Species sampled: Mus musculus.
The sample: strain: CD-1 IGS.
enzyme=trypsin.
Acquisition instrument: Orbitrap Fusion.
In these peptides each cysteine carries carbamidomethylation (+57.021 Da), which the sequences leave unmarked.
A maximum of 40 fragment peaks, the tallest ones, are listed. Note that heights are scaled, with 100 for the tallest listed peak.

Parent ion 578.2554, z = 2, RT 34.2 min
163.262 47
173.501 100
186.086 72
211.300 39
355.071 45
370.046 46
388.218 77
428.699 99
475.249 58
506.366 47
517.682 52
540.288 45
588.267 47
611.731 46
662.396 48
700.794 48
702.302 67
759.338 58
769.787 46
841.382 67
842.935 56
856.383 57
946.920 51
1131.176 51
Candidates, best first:
1. [+42.0106]-AEGPGGGGPSGDR (highly likely, 90%)
Modifications: acetylation on the N-terminus | Chemical formula: C45H70N16O20 | Share of listed intensity explained: 19% | Cleavages seen: 3 of 12 | From protein: Diacylglycerol kinase (Dgkz, A2AHJ7) | Organism: Mus musculus
Assigned peaks: 428.699: y10^2 | 588.267: y6 | 759.338: y9 | 856.383: y10